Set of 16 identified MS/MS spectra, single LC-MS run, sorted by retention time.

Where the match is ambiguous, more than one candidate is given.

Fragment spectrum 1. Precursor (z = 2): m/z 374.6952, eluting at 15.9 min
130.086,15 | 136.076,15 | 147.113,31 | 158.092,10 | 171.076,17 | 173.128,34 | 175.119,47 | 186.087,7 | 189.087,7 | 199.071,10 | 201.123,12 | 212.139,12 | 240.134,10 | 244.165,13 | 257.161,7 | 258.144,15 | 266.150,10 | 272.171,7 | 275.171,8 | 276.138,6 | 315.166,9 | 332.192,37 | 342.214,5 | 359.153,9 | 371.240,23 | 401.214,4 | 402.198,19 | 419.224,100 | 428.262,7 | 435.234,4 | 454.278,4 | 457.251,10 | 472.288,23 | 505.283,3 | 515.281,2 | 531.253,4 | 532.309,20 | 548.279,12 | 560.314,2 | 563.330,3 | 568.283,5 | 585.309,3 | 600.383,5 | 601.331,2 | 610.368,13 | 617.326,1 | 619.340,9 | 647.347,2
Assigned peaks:
147.113: y1
275.171: y2
332.192: y3
419.224: y4
532.309: y5
619.340: y6
130.086: y1-NH3
257.161: y2-H2O
258.144: y2-NH3
315.166: y3-NH3
401.214: y4-H2O
402.198: y4-NH3
515.281: y5-NH3
601.331: y6-H2O
199.071: b2-H2O
189.087: a2
158.092: int. GQ-CO
173.128: int. SL-CO
186.087: int. GQ
201.123: int. SL
Best match: ESLSGQK
Confidence in the match: 0.99
Close rivals: nothing close
Elemental formula: C30H53N9O13
Bond coverage: 6 of 6
Observed mass: 747.376 Da

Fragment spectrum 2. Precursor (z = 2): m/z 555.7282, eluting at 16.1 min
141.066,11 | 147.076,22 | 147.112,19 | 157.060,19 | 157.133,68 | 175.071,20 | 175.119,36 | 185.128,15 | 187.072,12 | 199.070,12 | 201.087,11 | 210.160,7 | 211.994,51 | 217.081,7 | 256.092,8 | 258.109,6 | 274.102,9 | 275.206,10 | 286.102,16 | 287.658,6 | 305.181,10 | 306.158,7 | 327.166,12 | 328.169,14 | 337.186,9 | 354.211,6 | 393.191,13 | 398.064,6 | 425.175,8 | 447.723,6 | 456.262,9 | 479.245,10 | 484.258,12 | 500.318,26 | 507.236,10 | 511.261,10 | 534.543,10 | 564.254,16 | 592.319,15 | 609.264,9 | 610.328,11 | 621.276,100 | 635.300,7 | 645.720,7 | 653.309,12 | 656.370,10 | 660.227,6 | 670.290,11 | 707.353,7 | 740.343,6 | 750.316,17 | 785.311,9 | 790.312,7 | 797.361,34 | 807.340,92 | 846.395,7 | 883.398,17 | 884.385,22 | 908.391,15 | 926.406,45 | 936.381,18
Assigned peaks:
175.119: y1
306.158: y2
393.191: y3
507.236: y4
564.254: y5
621.276: y6
750.316: y7
807.340: y8
936.381: y9
175.071: b2
790.312: y8-NH3
157.060: b2-H2O
286.102: b3-H2O
147.076: a2
256.092: int. SEG-H2O
274.102: int. SEG
Best match: SSEGEGGNSMR
Confidence in the match: 0.99
Close rivals: nothing close
Elemental formula: C40H67N15O20S
Bond coverage: 9 of 10
Observed mass: 1109.442 Da
Probable second peptide in the scan: AIEGSSSSSTGK, 2+, precursor 555.77. Ions: y1 147.112, b2 185.128, y3 305.181, y5 479.245, y7 653.309, y8 740.343, y9 797.361, y10 926.406

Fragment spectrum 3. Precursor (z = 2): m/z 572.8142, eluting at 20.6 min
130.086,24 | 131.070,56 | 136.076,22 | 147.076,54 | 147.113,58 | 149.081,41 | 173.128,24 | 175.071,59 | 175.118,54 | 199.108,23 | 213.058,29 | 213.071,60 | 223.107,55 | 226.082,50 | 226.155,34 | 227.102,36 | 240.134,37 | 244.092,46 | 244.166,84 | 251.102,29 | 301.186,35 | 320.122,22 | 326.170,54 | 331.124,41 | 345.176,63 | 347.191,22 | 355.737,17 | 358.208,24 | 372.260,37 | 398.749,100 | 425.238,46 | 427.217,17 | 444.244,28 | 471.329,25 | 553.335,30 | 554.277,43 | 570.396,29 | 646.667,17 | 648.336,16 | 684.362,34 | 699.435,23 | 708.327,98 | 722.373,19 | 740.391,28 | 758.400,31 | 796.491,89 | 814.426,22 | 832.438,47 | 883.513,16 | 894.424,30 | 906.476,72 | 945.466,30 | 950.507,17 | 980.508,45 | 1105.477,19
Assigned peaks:
147.113: y1
244.166: y2
372.260: y3
471.329: y4
570.396: y5
699.435: y6
796.491: y7
398.749: y7^2+
175.071: b2
130.086: y1-NH3
226.155: y2-H2O
244.092: b3-H2O
331.124: b4-H2O
980.508: b10-H2O
147.076: a2
326.170: int. PEV
425.238: int. PEVV
553.335: int. PEVVK
Best match: SSSSPEVVKPK
Confidence in the match: 0.99
Close rivals: nothing close
Elemental formula: C49H85N13O18
Bond coverage: 8 of 10
Observed mass: 1143.614 Da

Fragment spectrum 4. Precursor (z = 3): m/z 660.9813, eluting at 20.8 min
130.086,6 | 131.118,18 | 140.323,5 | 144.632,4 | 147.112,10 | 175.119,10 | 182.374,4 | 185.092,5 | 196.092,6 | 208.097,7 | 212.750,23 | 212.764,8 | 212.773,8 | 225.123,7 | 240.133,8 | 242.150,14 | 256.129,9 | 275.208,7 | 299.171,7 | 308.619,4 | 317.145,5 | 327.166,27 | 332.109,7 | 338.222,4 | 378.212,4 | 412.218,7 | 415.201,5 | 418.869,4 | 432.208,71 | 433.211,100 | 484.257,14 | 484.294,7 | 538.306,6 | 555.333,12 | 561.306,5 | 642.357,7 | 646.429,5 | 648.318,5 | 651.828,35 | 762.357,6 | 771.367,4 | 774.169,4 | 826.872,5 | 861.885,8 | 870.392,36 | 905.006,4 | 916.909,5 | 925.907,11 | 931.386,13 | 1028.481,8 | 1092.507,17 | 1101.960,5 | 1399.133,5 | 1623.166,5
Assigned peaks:
147.112: y1
275.208: y2
648.318: y5
1092.507: y9
762.357: y13^2+
826.872: y14^2+
870.392: y15^2+
242.150: b2
130.086: y1-NH3
861.885: y15-NH3^2+
925.907: y16-NH3^2+
225.123: b2-NH3
332.109: int. SED
432.208: int. DSTK
Best match: LQSEDSTKSEEVDEEKK
Confidence in the match: 0.90
Close rivals: nothing close
Elemental formula: C80H133N21O37
Bond coverage: 7 of 16
Observed mass: 1979.922 Da

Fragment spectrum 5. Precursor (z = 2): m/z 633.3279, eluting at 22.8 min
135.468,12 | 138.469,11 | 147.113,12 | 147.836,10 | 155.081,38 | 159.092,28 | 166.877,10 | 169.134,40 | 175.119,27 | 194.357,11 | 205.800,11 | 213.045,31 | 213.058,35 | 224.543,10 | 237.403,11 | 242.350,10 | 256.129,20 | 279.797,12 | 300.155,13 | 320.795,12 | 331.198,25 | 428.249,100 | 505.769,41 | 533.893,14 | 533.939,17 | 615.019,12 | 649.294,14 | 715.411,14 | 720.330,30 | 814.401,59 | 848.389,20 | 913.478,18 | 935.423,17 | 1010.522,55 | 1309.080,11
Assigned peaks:
147.113: y1
331.198: y3
428.249: y4
814.401: y9
913.478: y10
1010.522: y11
505.769: y11^2+
155.081: b2
256.129: b3
Best match: GPTPVGGNSAPPSK
Confidence in the match: 0.99
Close rivals: nothing close
Elemental formula: C54H88N16O19
Bond coverage: 7 of 13
Observed mass: 1264.641 Da

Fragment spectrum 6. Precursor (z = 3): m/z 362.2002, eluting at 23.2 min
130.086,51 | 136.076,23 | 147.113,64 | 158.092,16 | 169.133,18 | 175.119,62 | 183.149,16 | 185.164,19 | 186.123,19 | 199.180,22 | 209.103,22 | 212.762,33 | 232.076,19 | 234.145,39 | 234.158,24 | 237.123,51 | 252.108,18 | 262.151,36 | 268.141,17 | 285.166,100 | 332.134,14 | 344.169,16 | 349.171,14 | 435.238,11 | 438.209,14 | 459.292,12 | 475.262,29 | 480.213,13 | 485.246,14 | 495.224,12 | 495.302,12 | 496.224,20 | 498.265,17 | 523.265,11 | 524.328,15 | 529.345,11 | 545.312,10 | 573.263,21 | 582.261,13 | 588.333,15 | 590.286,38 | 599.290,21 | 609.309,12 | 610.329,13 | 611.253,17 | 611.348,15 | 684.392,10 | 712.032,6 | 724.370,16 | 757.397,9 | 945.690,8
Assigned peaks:
175.119: y1
262.151: y2
475.262: y4
590.286: y5
285.166: b2
495.302: b4
610.329: b5
724.370: b6
158.092: y1-NH3
573.263: y5-NH3
268.141: b2-NH3
Best match: RQPIDNVSR
Confidence in the match: 0.99
Close rivals: nothing close
Elemental formula: C44H77N17O15
Bond coverage: 6 of 8
Observed mass: 1083.579 Da

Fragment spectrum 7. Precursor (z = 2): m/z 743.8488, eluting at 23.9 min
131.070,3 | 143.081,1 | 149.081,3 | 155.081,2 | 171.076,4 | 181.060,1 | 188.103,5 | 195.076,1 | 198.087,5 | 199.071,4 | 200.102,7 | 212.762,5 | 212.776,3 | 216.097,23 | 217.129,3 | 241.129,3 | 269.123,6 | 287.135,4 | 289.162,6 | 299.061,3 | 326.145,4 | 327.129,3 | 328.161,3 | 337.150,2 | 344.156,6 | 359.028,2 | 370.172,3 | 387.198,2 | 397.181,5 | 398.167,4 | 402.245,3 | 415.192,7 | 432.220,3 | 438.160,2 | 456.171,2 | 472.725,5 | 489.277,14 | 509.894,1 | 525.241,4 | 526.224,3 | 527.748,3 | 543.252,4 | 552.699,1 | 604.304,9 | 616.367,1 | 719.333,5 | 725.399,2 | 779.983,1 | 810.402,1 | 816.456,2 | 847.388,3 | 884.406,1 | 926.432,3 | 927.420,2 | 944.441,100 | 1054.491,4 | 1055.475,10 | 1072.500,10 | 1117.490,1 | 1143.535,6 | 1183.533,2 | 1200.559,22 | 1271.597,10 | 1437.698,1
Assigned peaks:
289.162: y3
402.245: y4
489.277: y5
604.304: y6
719.333: y7
847.388: y8
944.441: y9
472.725: y9^2+
1072.500: y10
1143.535: y11
1200.559: y12
1271.597: y13
216.097: b2
287.135: b3
344.156: b4
415.192: b5
543.252: b6
926.432: y9-H2O
927.420: y9-NH3
1054.491: y10-H2O
1055.475: y10-NH3
527.748: y10-H2O^2+
1183.533: y12-NH3
198.087: b2-H2O
199.071: b2-NH3
269.123: b3-H2O
326.145: b4-H2O
327.129: b4-NH3
397.181: b5-H2O
398.167: b5-NH3
525.241: b6-H2O
526.224: b6-NH3
188.103: a2
387.198: a5
200.102: int. AQ
328.161: int. AGAQ
456.171: int. PQDD
Best match: NTAGAQPQDDSIGGR
Confidence in the match: 0.99
Close rivals: nothing close
Elemental formula: C58H95N21O25
Bond coverage: 11 of 14
Observed mass: 1485.683 Da

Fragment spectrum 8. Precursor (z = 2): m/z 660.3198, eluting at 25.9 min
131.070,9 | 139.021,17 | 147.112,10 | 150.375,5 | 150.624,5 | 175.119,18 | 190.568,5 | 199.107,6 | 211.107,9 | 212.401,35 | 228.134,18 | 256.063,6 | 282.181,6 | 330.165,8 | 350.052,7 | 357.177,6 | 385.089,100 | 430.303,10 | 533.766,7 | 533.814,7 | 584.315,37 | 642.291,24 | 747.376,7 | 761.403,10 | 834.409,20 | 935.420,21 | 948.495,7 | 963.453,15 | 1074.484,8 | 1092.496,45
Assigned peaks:
175.119: y1
584.315: y5
747.376: y6
834.409: y7
963.453: y8
1092.496: y9
228.134: b2
357.177: b3
1074.484: y9-H2O
211.107: b2-NH3
Best match: VQEESYPQSPR
Confidence in the match: 0.90
Close rivals: nothing close
Elemental formula: C56H86N16O21
Bond coverage: 6 of 10
Observed mass: 1318.625 Da

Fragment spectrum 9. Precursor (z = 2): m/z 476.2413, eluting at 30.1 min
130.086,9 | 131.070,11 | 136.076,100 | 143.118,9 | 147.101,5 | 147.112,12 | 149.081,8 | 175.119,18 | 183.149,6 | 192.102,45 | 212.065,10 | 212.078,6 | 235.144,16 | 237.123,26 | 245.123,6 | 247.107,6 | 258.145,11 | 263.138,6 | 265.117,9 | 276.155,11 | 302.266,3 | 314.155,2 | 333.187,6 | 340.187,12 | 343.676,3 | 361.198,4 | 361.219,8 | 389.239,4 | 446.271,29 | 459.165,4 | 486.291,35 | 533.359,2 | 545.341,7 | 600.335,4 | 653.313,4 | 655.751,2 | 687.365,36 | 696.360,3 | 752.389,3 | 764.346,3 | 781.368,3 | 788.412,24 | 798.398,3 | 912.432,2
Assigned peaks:
147.112: y1
276.155: y2
389.239: y3
486.291: y4
600.335: y5
687.365: y6
788.412: y7
265.117: b2
130.086: y1-NH3
258.145: y2-H2O
247.107: b2-H2O
237.123: a2
340.187: int. PLE
136.076: imm(Y)
Best match: YTSNPLEK
Confidence in the match: 0.99
Close rivals: nothing close
Elemental formula: C42H66N10O15
Bond coverage: 7 of 7
Observed mass: 950.468 Da

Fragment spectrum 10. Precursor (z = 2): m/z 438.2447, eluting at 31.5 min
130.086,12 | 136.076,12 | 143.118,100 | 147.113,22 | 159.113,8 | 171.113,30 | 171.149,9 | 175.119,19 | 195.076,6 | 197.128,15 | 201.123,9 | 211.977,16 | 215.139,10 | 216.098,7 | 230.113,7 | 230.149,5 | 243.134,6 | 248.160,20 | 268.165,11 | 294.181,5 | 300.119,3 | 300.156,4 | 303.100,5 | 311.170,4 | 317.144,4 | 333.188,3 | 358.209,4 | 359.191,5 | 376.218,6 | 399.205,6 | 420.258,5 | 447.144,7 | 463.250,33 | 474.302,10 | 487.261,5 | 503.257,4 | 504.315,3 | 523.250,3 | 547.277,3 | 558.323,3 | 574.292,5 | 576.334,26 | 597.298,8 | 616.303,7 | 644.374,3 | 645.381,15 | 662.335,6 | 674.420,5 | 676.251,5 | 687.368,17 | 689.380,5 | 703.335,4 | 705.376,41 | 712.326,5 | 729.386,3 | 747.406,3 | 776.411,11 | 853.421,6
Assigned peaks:
147.113: y1
248.160: y2
376.218: y3
463.250: y4
576.334: y5
705.376: y6
171.113: b2
300.156: b3
130.086: y1-NH3
230.149: y2-H2O
358.209: y3-H2O
359.191: y3-NH3
558.323: y5-H2O
687.368: y6-H2O
143.118: a2
201.123: int. LS
215.139: int. LE-CO
216.098: int. SQ
230.113: int. QT
243.134: int. LE
317.144: int. SQT
Best match: GLELSQTK
Confidence in the match: 0.99
Close rivals: nothing close
Elemental formula: C37H66N10O14
Bond coverage: 6 of 7
Observed mass: 874.475 Da

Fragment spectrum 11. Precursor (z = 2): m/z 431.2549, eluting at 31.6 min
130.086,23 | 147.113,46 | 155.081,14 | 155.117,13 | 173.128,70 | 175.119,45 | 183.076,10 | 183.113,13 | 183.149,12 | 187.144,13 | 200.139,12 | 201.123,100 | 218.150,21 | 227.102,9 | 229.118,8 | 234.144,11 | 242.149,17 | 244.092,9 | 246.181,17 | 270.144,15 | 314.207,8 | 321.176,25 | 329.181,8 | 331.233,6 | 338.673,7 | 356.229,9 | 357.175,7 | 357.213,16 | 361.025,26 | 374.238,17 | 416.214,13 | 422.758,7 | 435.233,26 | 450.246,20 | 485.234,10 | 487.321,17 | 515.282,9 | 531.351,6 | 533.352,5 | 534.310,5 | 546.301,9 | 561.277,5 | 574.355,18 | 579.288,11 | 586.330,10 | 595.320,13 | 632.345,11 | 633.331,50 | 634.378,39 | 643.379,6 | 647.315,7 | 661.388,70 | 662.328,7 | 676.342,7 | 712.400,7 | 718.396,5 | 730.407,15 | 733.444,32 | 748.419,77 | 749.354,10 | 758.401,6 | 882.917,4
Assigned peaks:
147.113: y1
246.181: y2
374.238: y3
487.321: y4
574.355: y5
661.388: y6
748.419: y7
201.123: b2
130.086: y1-NH3
356.229: y3-H2O
357.213: y3-NH3
643.379: y6-H2O
730.407: y7-H2O
183.113: b2-H2O
270.144: b3-H2O
357.175: b4-H2O
173.128: a2
242.149: int. IQ
329.181: int. SIQ
416.214: int. SSIQ
Best match: LSSSIQVK
Confidence in the match: 0.99
Close rivals: nothing close
Elemental formula: C37H68N10O13
Bond coverage: 7 of 7
Observed mass: 860.495 Da

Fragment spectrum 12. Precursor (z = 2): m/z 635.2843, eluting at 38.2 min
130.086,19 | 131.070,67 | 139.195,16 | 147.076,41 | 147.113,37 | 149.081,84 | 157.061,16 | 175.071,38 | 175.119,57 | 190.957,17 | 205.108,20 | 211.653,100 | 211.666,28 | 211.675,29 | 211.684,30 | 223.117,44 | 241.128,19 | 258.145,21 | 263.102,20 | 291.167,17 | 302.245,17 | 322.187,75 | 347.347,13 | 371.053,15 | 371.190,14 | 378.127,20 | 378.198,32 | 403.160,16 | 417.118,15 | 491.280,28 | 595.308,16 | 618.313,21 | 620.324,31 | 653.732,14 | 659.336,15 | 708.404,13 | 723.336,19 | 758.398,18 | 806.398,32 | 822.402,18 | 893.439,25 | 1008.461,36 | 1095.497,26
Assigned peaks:
147.113: y1
291.167: y3
378.198: y4
491.280: y5
620.324: y6
806.398: y7
893.439: y8
1008.461: y9
1095.497: y10
175.071: b2
130.086: y1-NH3
157.061: b2-H2O
147.076: a2
258.145: int. LSG
403.160: int. SWE
Best match: SSSDSWELSGSK
Confidence in the match: 0.99
Close rivals: nothing close
Elemental formula: C52H80N14O23
Bond coverage: 9 of 11
Observed mass: 1268.554 Da

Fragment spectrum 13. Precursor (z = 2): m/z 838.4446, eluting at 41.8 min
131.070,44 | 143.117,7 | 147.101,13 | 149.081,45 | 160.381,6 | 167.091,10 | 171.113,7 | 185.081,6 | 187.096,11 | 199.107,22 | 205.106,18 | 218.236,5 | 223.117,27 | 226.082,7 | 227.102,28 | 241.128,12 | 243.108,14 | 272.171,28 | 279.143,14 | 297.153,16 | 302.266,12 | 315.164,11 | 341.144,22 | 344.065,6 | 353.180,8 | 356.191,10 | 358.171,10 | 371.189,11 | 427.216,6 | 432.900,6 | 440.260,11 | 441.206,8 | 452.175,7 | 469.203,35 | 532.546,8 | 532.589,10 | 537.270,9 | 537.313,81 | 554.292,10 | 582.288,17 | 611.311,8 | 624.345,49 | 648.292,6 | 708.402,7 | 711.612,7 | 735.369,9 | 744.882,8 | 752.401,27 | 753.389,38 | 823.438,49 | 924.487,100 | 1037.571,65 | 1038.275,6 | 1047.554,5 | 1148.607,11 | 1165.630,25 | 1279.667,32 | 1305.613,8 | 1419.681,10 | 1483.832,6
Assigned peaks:
272.171: y2
440.260: y4
537.313: y5
624.345: y6
823.438: y8
1037.571: y10
1165.630: y11
1279.667: y12
753.389: y14^2+
171.113: b2
924.487: b9
1148.607: y11-NH3
744.882: y14-NH3^2+
735.369: b7-NH3
143.117: a2
199.107: int. PE-CO
227.102: int. PE
243.108: int. NQ
341.144: int. PEN
353.180: int. SPPA
356.191: int. NQL
469.203: int. PENQ
582.288: int. PENQL
Best match: VAPENQLTAQSPPAPR
Confidence in the match: 0.99
Close rivals: nothing close
Elemental formula: C72H118N22O24
Bond coverage: 10 of 15
Observed mass: 1674.875 Da

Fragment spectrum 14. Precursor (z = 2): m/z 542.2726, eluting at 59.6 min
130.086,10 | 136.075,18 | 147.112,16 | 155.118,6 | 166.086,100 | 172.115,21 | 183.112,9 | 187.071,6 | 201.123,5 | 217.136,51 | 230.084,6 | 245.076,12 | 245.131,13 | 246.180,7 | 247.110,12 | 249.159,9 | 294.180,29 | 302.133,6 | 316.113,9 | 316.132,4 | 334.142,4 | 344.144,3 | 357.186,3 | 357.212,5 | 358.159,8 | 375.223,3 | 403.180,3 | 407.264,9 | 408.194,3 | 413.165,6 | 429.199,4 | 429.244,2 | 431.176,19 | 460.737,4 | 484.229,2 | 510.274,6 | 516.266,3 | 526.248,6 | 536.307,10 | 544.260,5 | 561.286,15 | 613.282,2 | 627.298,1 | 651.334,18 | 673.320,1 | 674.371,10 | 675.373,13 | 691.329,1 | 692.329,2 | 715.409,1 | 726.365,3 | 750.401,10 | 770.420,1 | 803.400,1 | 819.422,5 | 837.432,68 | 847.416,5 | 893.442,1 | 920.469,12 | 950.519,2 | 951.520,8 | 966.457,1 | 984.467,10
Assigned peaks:
147.112: y1
294.180: y2
407.264: y3
536.307: y4
651.334: y5
750.401: y6
837.432: y7
984.467: y8
247.110: b2
334.142: b3
130.086: y1-NH3
819.422: y7-H2O
920.469: y8-CH4SO
966.457: y8-H2O
484.229: y8-NH3^2+
183.112: b2-CH4SO
316.132: b3-H2O
613.282: b6-CH4SO
726.365: b7-CH4SO
510.274: prec-CH4SO^2+
302.133: int. SVD
344.144: int. VDE
358.159: int. DEI
431.176: int. SVDE
Best match: VM(ox)SVDEIFK
Confidence in the match: 0.99
Close rivals: nothing close
Elemental formula: C48H78N10O16S
Bond coverage: 8 of 8
Observed mass: 1082.531 Da

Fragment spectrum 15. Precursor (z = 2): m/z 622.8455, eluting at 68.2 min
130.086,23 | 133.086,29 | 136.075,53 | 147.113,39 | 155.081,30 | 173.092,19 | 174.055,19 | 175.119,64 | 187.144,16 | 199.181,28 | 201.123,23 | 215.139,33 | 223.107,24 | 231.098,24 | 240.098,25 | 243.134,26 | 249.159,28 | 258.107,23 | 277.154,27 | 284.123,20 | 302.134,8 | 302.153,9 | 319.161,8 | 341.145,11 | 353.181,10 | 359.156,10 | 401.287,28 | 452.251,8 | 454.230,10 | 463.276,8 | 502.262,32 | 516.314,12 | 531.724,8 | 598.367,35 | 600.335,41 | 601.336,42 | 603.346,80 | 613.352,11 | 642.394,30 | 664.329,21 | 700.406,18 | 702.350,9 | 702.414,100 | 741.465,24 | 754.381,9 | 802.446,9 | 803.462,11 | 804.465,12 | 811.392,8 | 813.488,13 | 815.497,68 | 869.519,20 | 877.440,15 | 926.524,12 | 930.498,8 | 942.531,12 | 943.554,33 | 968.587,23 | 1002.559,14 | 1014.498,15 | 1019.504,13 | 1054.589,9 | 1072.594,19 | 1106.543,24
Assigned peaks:
175.119: y1
401.287: y3
516.314: y4
603.346: y5
702.414: y6
815.497: y7
943.554: y8
1072.594: y9
173.092: b2
302.134: b3
926.524: y8-NH3
463.276: y8-H2O^2+
1054.589: y9-H2O
155.081: b2-H2O
284.123: b3-H2O
341.145: int. TEQ-H2O
359.156: int. TEQ
Best match: ATEQLVSDILR
Confidence in the match: 0.99
Close rivals: nothing close
Elemental formula: C53H93N15O19
Bond coverage: 8 of 10
Observed mass: 1243.676 Da

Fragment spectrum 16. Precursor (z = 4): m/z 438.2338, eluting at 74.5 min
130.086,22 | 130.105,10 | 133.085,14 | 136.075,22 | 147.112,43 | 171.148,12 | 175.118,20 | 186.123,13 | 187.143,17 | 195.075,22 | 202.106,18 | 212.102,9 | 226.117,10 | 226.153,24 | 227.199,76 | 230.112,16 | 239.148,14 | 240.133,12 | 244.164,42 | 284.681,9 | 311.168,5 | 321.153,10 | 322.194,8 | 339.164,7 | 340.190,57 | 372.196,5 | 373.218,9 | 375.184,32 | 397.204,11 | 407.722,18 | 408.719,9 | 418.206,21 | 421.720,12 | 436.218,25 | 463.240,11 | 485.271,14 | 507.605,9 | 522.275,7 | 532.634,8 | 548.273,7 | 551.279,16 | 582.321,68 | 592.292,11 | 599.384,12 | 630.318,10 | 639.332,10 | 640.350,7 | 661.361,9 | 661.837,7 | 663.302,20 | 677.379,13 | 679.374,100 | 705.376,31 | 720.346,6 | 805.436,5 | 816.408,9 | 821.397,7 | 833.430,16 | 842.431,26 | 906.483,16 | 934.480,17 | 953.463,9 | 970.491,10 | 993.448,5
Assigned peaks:
147.112: y1
244.164: y2
485.271: y5
582.321: y6
679.374: y7
340.190: y7^2+
408.719: y8^2+
639.332: y13^2+
507.605: y15^3+
230.112: b2
821.397: b8
934.480: b9
661.837: b13^2+
130.086: y1-NH3
226.153: y2-H2O
661.361: y7-H2O
212.102: b2-H2O
906.483: a9
339.164: int. PGPS
372.196: int. QSR
436.218: int. PPGPS
Best match: TQSRPGGHLHPPGPSPK
Confidence in the match: 0.99
Close rivals: nothing close
Elemental formula: C76H120N26O22
Bond coverage: 10 of 16
Observed mass: 1748.906 Da

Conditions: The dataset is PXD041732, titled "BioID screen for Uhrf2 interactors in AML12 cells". Taxon: Mus musculus. Sample conditions: strain: AML12; material: hepatocyte cell line cells; genotype: doxycycline-inducible Uhrf2-BioID; treatment: doxycycline + MG-132; dose: doxycycline 10 ug/ml, MG-132 5 uM; medium: DMEM, 10% FBS, 1% penicillin/streptomycin, 50 uM biotin; extract: streptavidin pull-down of biotinylated proteins. Protein cleavage by trypsin. Mass spectrometer: Q Exactive HF.